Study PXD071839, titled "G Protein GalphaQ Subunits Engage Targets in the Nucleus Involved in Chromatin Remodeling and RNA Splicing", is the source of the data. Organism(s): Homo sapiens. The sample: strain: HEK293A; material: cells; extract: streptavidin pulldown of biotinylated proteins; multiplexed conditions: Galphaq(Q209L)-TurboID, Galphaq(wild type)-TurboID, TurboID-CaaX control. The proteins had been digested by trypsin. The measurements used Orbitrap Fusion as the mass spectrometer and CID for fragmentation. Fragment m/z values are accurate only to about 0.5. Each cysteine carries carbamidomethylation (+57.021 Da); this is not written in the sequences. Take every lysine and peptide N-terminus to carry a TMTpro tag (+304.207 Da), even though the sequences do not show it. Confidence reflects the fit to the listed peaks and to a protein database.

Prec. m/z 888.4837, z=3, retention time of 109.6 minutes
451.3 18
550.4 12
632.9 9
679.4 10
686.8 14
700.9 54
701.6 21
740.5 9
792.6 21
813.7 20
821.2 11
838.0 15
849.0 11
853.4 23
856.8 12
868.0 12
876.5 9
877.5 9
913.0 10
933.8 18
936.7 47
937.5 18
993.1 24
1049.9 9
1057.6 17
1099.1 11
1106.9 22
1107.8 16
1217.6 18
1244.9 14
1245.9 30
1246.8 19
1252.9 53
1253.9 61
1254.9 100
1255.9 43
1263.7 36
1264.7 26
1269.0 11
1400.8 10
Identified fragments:
- 451.3: y1
- 550.4: y2
- 679.4: y3 or a3
- 700.9: b6++
- 740.5: b7-H2O++
- 792.6: y4
- 813.7: b8++
- 821.2: b4
- 913.0: y10-H2O++
- 936.7: b10++
- 993.1: b11++
- 1057.6: b12++
- 1106.9: b13++
- 1263.7: y8
- 1264.7: y8 M+1
- 1400.8: b6
Match: NQCNFKPQMDLEVK (99%)
Mods: only the fixed ones
Elemental formula: C98[13C]21H194N24[15N]6O33S2
Calculated monoisotopic mass: 2662.4393 Da
Precursor mass error: -3.7 ppm
Matched intensity: 38%
Bonds covered: 7 of 13
From protein: Centromere protein F (CENPF, P49454)
Residues: 1186-1199
Taxon: Homo sapiens
Observed mass: 2662.429 Da